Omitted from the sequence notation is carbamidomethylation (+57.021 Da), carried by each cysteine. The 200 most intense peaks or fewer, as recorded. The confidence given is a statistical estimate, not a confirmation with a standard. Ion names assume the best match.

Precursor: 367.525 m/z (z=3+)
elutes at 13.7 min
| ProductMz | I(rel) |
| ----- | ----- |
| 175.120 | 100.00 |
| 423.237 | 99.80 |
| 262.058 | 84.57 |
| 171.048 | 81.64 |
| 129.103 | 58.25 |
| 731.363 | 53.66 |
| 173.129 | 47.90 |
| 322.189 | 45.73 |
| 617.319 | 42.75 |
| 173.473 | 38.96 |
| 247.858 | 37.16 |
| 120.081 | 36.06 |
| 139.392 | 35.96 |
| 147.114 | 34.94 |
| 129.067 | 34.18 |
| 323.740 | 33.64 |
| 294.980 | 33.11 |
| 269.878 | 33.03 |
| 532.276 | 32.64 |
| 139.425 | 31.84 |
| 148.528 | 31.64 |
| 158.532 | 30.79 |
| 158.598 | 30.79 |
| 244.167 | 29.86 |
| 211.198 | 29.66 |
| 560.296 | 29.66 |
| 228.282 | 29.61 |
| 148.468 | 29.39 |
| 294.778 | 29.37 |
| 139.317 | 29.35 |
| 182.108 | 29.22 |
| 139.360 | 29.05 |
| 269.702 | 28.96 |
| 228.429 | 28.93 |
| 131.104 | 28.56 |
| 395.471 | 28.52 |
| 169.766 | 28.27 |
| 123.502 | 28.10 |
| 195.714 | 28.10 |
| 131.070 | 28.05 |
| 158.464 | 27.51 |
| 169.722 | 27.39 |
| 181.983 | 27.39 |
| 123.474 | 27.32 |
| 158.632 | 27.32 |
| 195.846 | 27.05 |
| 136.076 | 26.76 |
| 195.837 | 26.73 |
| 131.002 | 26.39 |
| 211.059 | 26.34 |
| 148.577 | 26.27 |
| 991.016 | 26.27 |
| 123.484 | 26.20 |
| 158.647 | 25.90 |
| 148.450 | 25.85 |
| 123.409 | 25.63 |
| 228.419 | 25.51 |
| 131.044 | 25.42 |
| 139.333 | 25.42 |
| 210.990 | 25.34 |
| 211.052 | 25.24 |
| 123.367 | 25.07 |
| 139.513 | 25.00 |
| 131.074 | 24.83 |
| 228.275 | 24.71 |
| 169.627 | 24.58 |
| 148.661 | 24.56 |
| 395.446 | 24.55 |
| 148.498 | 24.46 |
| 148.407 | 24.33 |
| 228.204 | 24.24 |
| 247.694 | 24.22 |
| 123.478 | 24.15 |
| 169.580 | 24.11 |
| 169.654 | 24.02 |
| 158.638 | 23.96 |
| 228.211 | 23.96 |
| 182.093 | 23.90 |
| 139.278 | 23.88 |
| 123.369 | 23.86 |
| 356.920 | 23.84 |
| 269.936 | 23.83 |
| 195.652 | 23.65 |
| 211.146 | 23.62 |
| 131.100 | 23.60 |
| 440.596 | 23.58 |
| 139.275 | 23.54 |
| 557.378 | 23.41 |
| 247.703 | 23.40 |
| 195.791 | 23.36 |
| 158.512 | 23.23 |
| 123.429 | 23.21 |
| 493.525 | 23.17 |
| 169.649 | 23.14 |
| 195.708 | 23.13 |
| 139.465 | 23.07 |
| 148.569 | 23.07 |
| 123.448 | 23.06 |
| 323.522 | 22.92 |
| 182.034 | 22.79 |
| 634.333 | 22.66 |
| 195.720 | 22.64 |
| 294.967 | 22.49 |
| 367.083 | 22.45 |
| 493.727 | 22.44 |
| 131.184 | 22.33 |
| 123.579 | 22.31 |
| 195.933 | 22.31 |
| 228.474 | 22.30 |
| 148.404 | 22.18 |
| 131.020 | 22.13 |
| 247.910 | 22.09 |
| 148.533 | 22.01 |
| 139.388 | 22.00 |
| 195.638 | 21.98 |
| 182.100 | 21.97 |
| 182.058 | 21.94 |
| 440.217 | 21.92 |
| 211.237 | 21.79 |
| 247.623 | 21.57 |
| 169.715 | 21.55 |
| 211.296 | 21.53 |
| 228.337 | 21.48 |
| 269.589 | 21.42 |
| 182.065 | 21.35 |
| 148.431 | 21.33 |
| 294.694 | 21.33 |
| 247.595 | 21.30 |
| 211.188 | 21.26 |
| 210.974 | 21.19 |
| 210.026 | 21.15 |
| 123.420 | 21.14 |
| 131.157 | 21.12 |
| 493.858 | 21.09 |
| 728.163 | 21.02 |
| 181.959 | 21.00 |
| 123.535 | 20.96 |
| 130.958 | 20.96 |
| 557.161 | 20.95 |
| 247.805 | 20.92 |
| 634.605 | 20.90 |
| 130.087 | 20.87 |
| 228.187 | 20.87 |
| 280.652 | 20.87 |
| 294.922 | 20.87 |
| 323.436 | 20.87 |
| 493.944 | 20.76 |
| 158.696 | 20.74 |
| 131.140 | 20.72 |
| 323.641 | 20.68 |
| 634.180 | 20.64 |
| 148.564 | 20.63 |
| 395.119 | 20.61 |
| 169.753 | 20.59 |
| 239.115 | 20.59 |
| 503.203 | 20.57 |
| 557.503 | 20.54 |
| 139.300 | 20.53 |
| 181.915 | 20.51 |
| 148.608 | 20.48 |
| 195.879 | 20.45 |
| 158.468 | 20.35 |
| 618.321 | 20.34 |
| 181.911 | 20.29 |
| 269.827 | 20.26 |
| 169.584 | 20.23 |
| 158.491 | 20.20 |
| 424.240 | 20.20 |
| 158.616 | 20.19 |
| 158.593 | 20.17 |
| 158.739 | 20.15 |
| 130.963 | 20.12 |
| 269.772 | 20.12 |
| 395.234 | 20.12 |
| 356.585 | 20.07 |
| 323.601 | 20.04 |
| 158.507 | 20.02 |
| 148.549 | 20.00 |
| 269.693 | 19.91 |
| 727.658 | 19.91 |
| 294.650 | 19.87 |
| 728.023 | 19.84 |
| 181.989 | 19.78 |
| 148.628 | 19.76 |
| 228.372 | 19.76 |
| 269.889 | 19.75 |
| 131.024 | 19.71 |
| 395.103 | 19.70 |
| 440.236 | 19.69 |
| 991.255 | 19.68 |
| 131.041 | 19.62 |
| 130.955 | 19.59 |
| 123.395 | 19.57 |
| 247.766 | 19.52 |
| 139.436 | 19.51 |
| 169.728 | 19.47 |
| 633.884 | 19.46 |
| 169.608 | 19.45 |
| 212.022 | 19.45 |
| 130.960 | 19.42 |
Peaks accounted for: 175.120 y1, 423.237 y3, 731.363 y6, 322.189 y2, 617.319 y5, 120.081 imm. F, 560.296 y4, 280.652 y4(2+), 618.321 y5 iso1, 424.240 y3 iso1
Proposed peptide: LQQNGHTFR
How sure: 90%
Chemical formula: C47H73N17O14 | Monoisotopic mass: 1099.5523 Da | Bonds covered: 6 of 8 | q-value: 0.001 | Neutral mass: 1099.553 Da

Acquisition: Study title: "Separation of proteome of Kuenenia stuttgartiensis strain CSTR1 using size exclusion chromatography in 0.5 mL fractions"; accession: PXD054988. Species sampled: Candidatus Kuenenia stuttgartensis. Recorded for this sample: run type: fraction series; strain: CSTR1; material: cell extract; extract: size exclusion fraction F18 (0.5 mL); fraction: F18. Proteins were cut into peptides with trypsin. Acquisition details: instrument Orbitrap Fusion, fragmentation HCD.